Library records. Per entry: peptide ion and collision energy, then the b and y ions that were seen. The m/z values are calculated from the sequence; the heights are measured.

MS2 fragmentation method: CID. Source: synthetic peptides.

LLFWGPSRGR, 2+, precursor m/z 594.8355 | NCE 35
175.119 , 10 [y(1)]
227.175 , 25 [b(2)]
232.140 , 10 [y(2)]
286.667 , 4 [y(5)++]
315.178 , 12 [y(6)++]
374.244 , 20 [b(3)]
388.242 , 4 [y(3)]
408.217 , 39 [y(7)++]
475.274 , 1 [y(4)]
479.269 , 7 [b(8)++]
481.751 , 50 [y(8)++]
507.780 , 11 [b(9)++]
538.293 , 28 [y(9)++]
560.323 , 43 [b(4)]
572.326 , 100 [y(5)]
617.345 , 17 [b(5)]
629.348 , 40 [y(6)]
714.397 , 5 [b(6)]
801.429 , 3 [b(7)]
815.427 , 25 [y(7)]
957.531 , 9 [b(8)]
962.495 , 13 [y(8)]
1014.552 , 17 [b(9)]
1075.580 , 6 [y(9)]

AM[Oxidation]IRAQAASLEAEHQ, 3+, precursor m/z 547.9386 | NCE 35
207.093 , 1 [y(3)++]
219.080 , 4 [b(2)]
242.611 , 1 [y(4)++]
280.155 , 1 [b(5)++]
284.135 , 11 [y(2)]
307.132 , 1 [y(5)++]
332.164 , 1 [b(3)]
344.184 , 10 [b(6)++]
363.674 , 12 [y(6)++]
379.703 , 24 [b(7)++]
407.190 , 23 [y(7)++]
413.178 , 22 [y(3)]
415.221 , 52 [b(8)++]
442.709 , 5 [y(8)++]
478.228 , 3 [y(9)++]
484.215 , 64 [y(4)]
488.265 , 5 [b(4)]
515.279 , 23 [b(10)++]
542.257 , 1 [y(10)++]
559.302 , 4 [b(5)]
577.775 , 2 [y(11)++]
579.800 , 48 [b(11)++]
613.258 , 100 [y(5)]
615.319 , 30 [b(12)++]
655.826 , 6 [y(12)++]
679.840 , 17 [b(13)++]
687.361 , 8 [b(6)]
712.368 , 24 [y(13)++]
726.342 , 29 [y(6)]
748.370 , 51 [b(14)++]
758.398 , 14 [b(7)]
813.374 , 44 [y(7)]
829.435 , 19 [b(8)]
884.411 , 7 [y(8)]
916.467 , 13 [b(9)]
955.448 , 3 [y(9)]
1029.551 , 3 [b(10)]
1083.506 , 1 [y(10)]
1154.544 , 1 [y(11)]
1158.594 , 1 [b(11)]
1229.631 , 1 [b(12)]
1358.673 , 1 [b(13)]

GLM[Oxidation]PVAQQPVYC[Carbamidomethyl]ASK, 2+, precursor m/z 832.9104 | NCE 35
234.145 , 1 [y(2)]
305.182 , 3 [y(3)]
318.148 , 16 [b(3)]
415.201 , 2 [b(4)]
465.213 , 16 [y(4)]
514.269 , 19 [b(5)]
576.279 , 1 [y(10)++]
585.307 , 43 [b(6)]
628.276 , 22 [y(5)]
674.340 , 72 [y(12)++]
713.365 , 19 [b(7)]
727.344 , 1 [y(6)]
747.858 , 54 [y(13)++]
804.400 , 4 [y(14)++]
824.397 , 70 [y(7)]
841.424 , 9 [b(8)]
938.476 , 1 [b(9)]
952.456 , 27 [y(8)]
1037.545 , 20 [b(10)]
1080.514 , 70 [y(9)]
1151.551 , 47 [y(10)]
1200.608 , 14 [b(11)]
1250.620 , 5 [y(11)]
1347.673 , 100 [y(12)]
1360.639 , 4 [b(12)]
1431.676 , 8 [b(13)]
1518.708 , 2 [b(14)]

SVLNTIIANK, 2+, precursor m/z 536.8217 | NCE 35
187.108 , 29 [b(2)]
261.156 , 11 [y(2)]
300.192 , 15 [b(3)]
330.208 , 1 [y(6)++]
332.193 , 39 [y(3)]
387.229 , 1 [y(7)++]
414.235 , 10 [b(4)]
443.771 , 60 [y(8)++]
445.277 , 37 [y(4)]
493.306 , 4 [y(9)++]
515.282 , 20 [b(5)]
558.361 , 23 [y(5)]
628.366 , 16 [b(6)]
659.409 , 25 [y(6)]
741.451 , 15 [b(7)]
773.452 , 51 [y(7)]
812.488 , 6 [b(8)]
886.536 , 100 [y(8)]
926.531 , 5 [b(9)]
985.604 , 1 [y(9)]

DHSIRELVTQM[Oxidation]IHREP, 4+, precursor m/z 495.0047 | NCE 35
180.096 , 1 [y(4)+++]
201.111 , 2 [y(3)++]
227.108 , 1 [b(4)++]
245.113 , 1 [y(2)]
253.093 , 17 [b(2)]
269.640 , 9 [y(4)++]
284.484 , 1 [b(7)+++]
305.159 , 1 [b(5)++]
309.489 , 1 [y(7)+++]
317.507 , 1 [b(8)+++]
326.182 , 1 [y(5)++]
340.125 , 2 [b(3)]
343.171 , 1 [y(8)+++]
351.189 , 1 [b(9)+++]
369.680 , 3 [b(6)++]
376.194 , 1 [y(9)+++]
393.875 , 1 [b(10)+++]
399.700 , 4 [y(6)++]
401.214 , 9 [y(3)]
442.887 , 4 [b(11)+++]
453.209 , 3 [b(4)]
456.903 , 7 [y(11)+++]
463.729 , 3 [y(7)++]
480.582 , 9 [b(12)+++]
508.937 , 3 [y(12)+++]
514.253 , 6 [y(8)++]
526.268 , 7 [b(13)+++]
526.280 , 7 [b(9)++]
538.273 , 25 [y(4)]
546.631 , 11 [y(13)+++]
563.787 , 6 [y(9)++]
575.642 , 100 [y(14)+++]
578.302 , 3 [b(14)+++]
590.309 , 6 [b(10)++]
609.310 , 2 [b(5)]
620.329 , 2 [y(10)++]
621.316 , 19 [b(15)+++]
621.328 , 19 [y(15)+++]
651.357 , 7 [y(5)]
663.827 , 7 [b(11)++]
684.851 , 5 [y(11)++]
720.369 , 1 [b(12)++]
738.353 , 1 [b(6)]
762.901 , 1 [y(12)++]
788.899 , 1 [b(13)++]
798.393 , 2 [y(6)]
819.443 , 1 [y(13)++]
851.437 , 1 [b(7)]
926.451 , 1 [y(7)]
931.471 , 1 [b(15)++]
931.489 , 1 [y(15)++]
950.505 , 1 [b(8)]
1027.499 , 1 [y(8)]
1051.553 , 1 [b(9)]
1179.612 , 1 [b(10)]

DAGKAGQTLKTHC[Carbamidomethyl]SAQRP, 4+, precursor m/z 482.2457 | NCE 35
187.071 , 7 [b(2)]
222.116 , 1 [b(5)++]
236.137 , 1 [y(4)++]
244.093 , 2 [b(3)]
272.172 , 2 [y(2)]
279.653 , 1 [y(5)++]
314.656 , 1 [b(7)++]
357.865 , 1 [b(11)+++]
359.669 , 27 [y(6)++]
362.182 , 1 [y(9)+++]
365.180 , 1 [b(8)++]
372.188 , 1 [b(4)]
400.230 , 13 [y(3)]
403.551 , 6 [b(12)+++]
421.722 , 4 [b(9)++]
428.198 , 3 [y(7)++]
433.559 , 5 [y(11)+++]
443.225 , 3 [b(5)]
456.894 , 17 [b(13)+++]
471.267 , 24 [y(4)]
476.246 , 3 [y(12)+++]
478.722 , 1 [y(8)++]
495.253 , 6 [y(13)+++]
500.246 , 2 [b(6)]
509.584 , 1 [b(15)+++]
518.932 , 23 [y(14)+++]
536.293 , 1 [b(11)++]
542.769 , 14 [y(9)++]
552.270 , 2 [b(16)+++]
558.299 , 24 [y(5)]
561.630 , 9 [y(15)+++]
580.637 , 100 [y(16)+++]
599.311 , 10 [y(10)++]
604.304 , 1 [b(17)+++]
604.823 , 38 [b(12)++]
628.305 , 2 [b(7)]
649.835 , 14 [y(11)++]
713.865 , 1 [y(12)++]
718.330 , 8 [y(6)]
728.354 , 1 [b(14)++]
729.353 , 3 [b(8)]
742.375 , 3 [y(13)++]
763.873 , 1 [b(15)++]
777.894 , 9 [y(14)++]
842.437 , 1 [b(9)]
855.389 , 1 [y(7)]
956.437 , 1 [y(8)]
970.532 , 1 [b(10)]
1071.579 , 1 [b(11)]
1084.532 , 1 [y(9)]

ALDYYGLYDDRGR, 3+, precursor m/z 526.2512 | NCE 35
175.119 , 1 [y(1)]
185.128 , 4 [b(2)]
194.624 , 1 [y(3)++]
232.140 , 1 [y(2)]
252.138 , 1 [y(4)++]
300.155 , 2 [b(3)]
388.242 , 1 [y(3)]
391.183 , 1 [y(6)++]
447.725 , 1 [y(7)++]
463.219 , 1 [b(4)]
476.236 , 5 [y(8)++]
557.767 , 6 [y(9)++]
618.295 , 1 [y(5)]
626.282 , 1 [b(5)]
639.299 , 6 [y(10)++]
673.307 , 1 [b(11)++]
683.304 , 1 [b(6)]
696.813 , 100 [y(11)++]
753.355 , 2 [y(12)++]
781.359 , 1 [y(6)]
796.388 , 1 [b(7)]
894.443 , 1 [y(7)]
959.451 , 1 [b(8)]
1074.478 , 1 [b(9)]
1189.505 , 1 [b(10)]

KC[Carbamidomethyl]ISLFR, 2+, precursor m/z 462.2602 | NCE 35
175.119 , 3 [y(1)]
245.128 , 1 [b(4)++]
289.133 , 6 [b(2)]
301.670 , 1 [b(5)++]
318.197 , 1 [y(5)++]
322.187 , 3 [y(2)]
398.213 , 7 [y(6)++]
402.217 , 3 [b(3)]
435.271 , 3 [y(3)]
489.249 , 1 [b(4)]
522.303 , 27 [y(4)]
602.333 , 2 [b(5)]
635.388 , 48 [y(5)]
749.401 , 4 [b(6)]
795.418 , 100 [y(6)]

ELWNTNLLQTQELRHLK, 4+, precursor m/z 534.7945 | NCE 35
185.124 , 1 [y(4)+++]
199.132 , 1 [y(3)++]
243.134 , 2 [b(2)]
260.197 , 1 [y(2)]
277.182 , 1 [y(4)++]
308.519 , 1 [y(7)+++]
333.724 , 1 [y(5)++]
342.201 , 1 [y(8)+++]
384.888 , 4 [y(9)+++]
397.256 , 1 [y(3)]
398.245 , 1 [y(6)++]
422.582 , 8 [y(10)+++]
429.213 , 2 [b(3)]
460.277 , 4 [y(11)+++]
462.275 , 4 [y(7)++]
498.291 , 8 [y(12)+++]
512.799 , 20 [y(8)++]
531.974 , 1 [y(13)+++]
543.256 , 1 [b(4)]
553.357 , 1 [y(4)]
569.988 , 26 [y(14)+++]
576.828 , 100 [y(9)++]
626.327 , 21 [b(15)+++]
633.370 , 33 [y(10)++]
644.304 , 2 [b(5)]
666.441 , 2 [y(5)]
669.709 , 1 [y(16)+++]
689.912 , 14 [y(11)++]
746.933 , 4 [y(12)++]
758.347 , 4 [b(6)]
795.484 , 1 [y(6)]
797.457 , 1 [y(13)++]
854.479 , 7 [y(14)++]
870.457 , 1 [b(14)++]
871.431 , 5 [b(7)]
923.542 , 1 [y(7)]
947.518 , 1 [y(15)++]
984.515 , 1 [b(8)]
995.529 , 1 [b(16)++]
1024.590 , 1 [y(8)]
1112.573 , 1 [b(9)]
1213.621 , 1 [b(10)]

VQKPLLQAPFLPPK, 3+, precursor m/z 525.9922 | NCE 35
147.113 , 1 [y(1)]
171.113 , 1 [y(3)++]
227.145 , 1 [b(4)++]
227.655 , 1 [y(4)++]
228.134 , 16 [b(2)]
244.166 , 3 [y(2)]
283.687 , 1 [b(5)++]
301.189 , 1 [y(5)++]
340.229 , 9 [b(6)++]
341.218 , 28 [y(3)]
349.715 , 62 [y(6)++]
356.229 , 2 [b(3)]
385.234 , 14 [y(7)++]
404.258 , 17 [b(7)++]
439.777 , 60 [b(8)++]
449.263 , 6 [y(8)++]
453.282 , 2 [b(4)]
454.302 , 6 [y(4)]
488.303 , 3 [b(9)++]
505.805 , 2 [y(9)++]
561.837 , 1 [b(10)++]
562.347 , 1 [y(10)++]
566.366 , 3 [b(5)]
601.371 , 8 [y(5)]
610.874 , 8 [y(11)++]
618.379 , 7 [b(11)++]
666.906 , 7 [b(12)++]
674.921 , 65 [y(12)++]
679.450 , 13 [b(6)]
698.424 , 100 [y(6)]
715.432 , 2 [b(13)++]
738.951 , 30 [y(13)++]
769.461 , 32 [y(7)]
807.509 , 8 [b(7)]
878.546 , 21 [b(8)]
897.519 , 8 [y(8)]
975.599 , 1 [b(9)]
1010.603 , 1 [y(9)]
1122.667 , 1 [b(10)]
1123.687 , 1 [y(10)]
1220.740 , 1 [y(11)]
1235.751 , 1 [b(11)]

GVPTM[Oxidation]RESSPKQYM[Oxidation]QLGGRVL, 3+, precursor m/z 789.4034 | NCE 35
231.170 , 1 [y(2)]
254.150 , 2 [b(3)]
355.198 , 4 [b(4)]
387.271 , 3 [y(3)]
394.192 , 4 [b(7)++]
437.708 , 2 [b(8)++]
444.293 , 12 [y(4)]
445.250 , 4 [y(8)++]
481.224 , 1 [b(9)++]
501.314 , 48 [y(5)]
502.233 , 14 [b(5)]
590.811 , 9 [y(10)++]
614.398 , 28 [y(6)]
657.827 , 28 [b(12)++]
658.334 , 54 [b(6)]
703.385 , 67 [y(12)++]
739.359 , 29 [b(13)++]
742.457 , 30 [y(7)]
746.901 , 100 [y(13)++]
874.409 , 10 [b(8)]
889.492 , 40 [y(8)]
933.448 , 26 [b(16)++]
961.441 , 37 [b(9)]
990.469 , 7 [b(18)++]
1006.506 , 6 [y(17)++]
1052.556 , 46 [y(9)]
1057.030 , 6 [y(18)++]
1058.494 , 5 [b(10)]
1068.520 , 4 [b(19)++]
1105.556 , 91 [y(19)++]
1180.614 , 33 [y(10)]
1186.589 , 15 [b(11)]
1308.709 , 1 [y(11)]
1314.647 , 3 [b(12)]
1405.762 , 1 [y(12)]
1477.710 , 1 [b(13)]

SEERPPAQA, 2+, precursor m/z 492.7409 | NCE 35
217.082 , 8 [b(2)]
218.114 , 4 [y(2)]
289.151 , 1 [y(3)]
300.143 , 1 [b(5)++]
346.124 , 3 [b(3)]
384.188 , 3 [b(7)++]
384.704 , 3 [y(7)++]
386.203 , 5 [y(4)]
448.217 , 100 [b(8)++]
483.256 , 42 [y(5)]
502.226 , 14 [b(4)]
599.278 , 1 [b(5)]
639.357 , 5 [y(6)]
696.331 , 1 [b(6)]
767.368 , 9 [b(7)]
768.400 , 17 [y(7)]
895.427 , 1 [b(8)]